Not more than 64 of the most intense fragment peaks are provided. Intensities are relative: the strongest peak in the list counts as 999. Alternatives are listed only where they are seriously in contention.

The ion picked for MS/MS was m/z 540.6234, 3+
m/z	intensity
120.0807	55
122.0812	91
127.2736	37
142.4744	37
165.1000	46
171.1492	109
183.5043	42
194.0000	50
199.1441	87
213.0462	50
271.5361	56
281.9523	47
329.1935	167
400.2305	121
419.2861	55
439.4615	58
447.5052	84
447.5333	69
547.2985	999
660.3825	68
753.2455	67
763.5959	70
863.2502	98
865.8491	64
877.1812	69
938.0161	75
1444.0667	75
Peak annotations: 329.1935: y3 +PGR, 165.1000: y3++, 400.2305: y4 +A, 547.2985: y5 +F, 660.3825: y6 +I, 199.1441: b2 +VV, 171.1492: a2, 120.0807: imm. F
Match: VVAALGYDNGIFAPGR, 0.90
Modified residues: none; Molecular formula: C74H114N20O21; Mass error: +1.0 ppm; Matched intensity: 58%; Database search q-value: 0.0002; Residues whose order the peaks leave open: A3-G10, P14-R16

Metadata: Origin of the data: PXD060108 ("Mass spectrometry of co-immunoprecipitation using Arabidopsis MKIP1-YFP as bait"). The material is from Arabidopsis thaliana. The sample: strain: Col-0; extract: anti-YFP co-immunoprecipitate. The protein sample was treated with trypsin for digestion. Spectra were acquired on Q Exactive. Charge deconvolution was applied to those fragments whose charge was readable.